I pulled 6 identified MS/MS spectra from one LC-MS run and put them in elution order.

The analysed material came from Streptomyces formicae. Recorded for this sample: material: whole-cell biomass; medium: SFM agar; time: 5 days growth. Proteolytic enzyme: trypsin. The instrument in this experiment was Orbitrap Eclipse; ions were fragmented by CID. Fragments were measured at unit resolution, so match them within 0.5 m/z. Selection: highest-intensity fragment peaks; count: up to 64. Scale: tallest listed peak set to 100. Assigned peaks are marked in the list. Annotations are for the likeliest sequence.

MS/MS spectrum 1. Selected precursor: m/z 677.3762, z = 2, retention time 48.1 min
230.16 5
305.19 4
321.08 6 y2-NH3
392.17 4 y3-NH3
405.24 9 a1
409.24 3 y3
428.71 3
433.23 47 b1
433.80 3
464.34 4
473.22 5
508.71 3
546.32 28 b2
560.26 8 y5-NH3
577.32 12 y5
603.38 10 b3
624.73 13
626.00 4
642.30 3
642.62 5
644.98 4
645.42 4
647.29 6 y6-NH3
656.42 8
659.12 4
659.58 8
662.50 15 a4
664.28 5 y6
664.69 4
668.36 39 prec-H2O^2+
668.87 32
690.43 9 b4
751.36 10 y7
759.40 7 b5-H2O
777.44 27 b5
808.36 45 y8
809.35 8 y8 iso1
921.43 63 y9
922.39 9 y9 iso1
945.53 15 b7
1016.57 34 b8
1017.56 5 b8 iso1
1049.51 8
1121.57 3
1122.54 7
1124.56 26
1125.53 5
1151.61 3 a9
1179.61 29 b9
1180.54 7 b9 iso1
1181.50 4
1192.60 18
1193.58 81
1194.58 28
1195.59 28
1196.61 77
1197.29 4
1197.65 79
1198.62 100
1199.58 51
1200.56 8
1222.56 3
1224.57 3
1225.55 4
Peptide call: [TMTpro]-QLGSSPAAYR - 0.99
Elemental formula: C53[13C]7H97N15[15N]2O18; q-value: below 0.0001

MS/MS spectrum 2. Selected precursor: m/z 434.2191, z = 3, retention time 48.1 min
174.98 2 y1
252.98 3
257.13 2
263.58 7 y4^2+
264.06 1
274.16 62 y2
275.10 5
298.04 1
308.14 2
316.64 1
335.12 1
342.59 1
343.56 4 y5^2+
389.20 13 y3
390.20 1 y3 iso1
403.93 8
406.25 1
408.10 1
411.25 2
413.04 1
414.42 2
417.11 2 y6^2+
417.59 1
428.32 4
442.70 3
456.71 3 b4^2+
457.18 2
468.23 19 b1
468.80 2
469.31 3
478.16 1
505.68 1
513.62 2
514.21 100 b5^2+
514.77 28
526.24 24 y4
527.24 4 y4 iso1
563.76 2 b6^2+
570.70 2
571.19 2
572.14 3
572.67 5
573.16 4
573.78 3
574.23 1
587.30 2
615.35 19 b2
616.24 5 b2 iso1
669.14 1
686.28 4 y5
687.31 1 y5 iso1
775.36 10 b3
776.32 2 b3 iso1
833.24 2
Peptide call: [TMTpro]-YFC[Carbamidomethyl]HDVR - 0.99
Elemental formula: C52[13C]7H86N14[15N]2O15S; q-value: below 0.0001

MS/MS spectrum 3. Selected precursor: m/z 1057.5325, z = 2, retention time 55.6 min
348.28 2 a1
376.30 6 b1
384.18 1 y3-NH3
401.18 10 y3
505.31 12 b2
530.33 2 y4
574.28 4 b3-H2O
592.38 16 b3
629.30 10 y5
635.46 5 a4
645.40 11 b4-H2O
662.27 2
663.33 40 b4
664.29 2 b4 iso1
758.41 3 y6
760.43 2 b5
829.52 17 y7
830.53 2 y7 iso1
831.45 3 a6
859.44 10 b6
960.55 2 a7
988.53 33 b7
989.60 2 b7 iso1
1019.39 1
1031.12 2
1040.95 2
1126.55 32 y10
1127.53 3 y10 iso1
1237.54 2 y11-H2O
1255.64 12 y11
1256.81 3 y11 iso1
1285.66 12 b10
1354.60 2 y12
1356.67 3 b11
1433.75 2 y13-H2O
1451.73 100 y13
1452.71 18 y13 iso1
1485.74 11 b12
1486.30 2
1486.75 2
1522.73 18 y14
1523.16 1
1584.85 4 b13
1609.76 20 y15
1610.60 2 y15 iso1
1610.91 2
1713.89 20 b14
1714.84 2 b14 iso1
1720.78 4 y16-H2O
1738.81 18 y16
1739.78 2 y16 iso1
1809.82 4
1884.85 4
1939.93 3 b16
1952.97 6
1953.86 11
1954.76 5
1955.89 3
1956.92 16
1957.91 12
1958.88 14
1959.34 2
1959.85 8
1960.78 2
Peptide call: [TMTpro]-AESAPVEAPEAEVEPER - 0.99
Elemental formula: C84[13C]7H145N21[15N]2O34; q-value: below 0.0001

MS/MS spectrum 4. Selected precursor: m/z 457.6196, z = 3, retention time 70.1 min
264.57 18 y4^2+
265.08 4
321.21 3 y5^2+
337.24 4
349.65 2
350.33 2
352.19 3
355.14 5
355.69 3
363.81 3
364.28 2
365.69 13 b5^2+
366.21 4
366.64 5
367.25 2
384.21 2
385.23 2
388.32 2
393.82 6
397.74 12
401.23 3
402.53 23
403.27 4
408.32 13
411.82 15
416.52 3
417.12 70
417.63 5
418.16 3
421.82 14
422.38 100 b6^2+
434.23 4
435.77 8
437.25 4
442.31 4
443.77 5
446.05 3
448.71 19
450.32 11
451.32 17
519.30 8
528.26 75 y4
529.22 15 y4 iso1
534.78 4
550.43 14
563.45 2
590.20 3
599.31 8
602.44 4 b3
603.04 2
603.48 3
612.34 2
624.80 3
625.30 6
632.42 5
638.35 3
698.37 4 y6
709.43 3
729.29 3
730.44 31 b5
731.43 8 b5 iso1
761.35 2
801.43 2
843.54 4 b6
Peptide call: [TMTpro]-ALLAGIPQQR - 0.90
Elemental formula: C55[13C]7H108N16[15N]2O16; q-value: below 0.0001

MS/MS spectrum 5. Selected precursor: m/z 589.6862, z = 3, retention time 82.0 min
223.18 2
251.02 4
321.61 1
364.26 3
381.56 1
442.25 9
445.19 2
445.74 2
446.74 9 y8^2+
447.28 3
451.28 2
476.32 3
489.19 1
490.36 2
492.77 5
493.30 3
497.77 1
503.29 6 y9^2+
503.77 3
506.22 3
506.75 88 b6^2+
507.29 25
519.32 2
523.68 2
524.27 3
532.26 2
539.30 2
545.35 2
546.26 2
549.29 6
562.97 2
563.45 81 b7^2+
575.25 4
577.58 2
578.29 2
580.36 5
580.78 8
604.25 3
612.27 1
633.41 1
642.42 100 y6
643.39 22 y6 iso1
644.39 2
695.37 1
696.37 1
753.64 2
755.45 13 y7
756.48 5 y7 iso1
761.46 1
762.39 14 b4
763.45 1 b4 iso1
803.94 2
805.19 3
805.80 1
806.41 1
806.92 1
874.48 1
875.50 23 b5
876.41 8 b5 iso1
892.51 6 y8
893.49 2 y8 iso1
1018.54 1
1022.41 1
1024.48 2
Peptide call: [TMTpro]-LTNELHIPVLASR - 0.99
Elemental formula: C73[13C]7H136N20[15N]2O22; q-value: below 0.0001

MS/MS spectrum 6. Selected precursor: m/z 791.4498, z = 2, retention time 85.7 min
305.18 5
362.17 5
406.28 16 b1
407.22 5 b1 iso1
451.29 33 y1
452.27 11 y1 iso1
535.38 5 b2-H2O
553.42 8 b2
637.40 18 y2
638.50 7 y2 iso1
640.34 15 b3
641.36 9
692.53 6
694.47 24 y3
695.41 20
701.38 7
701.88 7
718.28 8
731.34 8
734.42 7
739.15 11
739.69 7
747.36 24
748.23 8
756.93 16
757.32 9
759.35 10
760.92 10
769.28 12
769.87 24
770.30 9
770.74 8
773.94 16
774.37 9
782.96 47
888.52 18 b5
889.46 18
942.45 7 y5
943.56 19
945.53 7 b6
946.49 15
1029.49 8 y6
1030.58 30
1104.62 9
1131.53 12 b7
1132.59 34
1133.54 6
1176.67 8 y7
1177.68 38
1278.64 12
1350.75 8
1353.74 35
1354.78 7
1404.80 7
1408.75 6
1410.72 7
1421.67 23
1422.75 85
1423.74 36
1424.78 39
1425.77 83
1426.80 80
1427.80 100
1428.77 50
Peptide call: [TMTpro]-TFSFTGWK[TMTpro] - 0.90
Elemental formula: C64[13C]14H114N12[15N]4O18; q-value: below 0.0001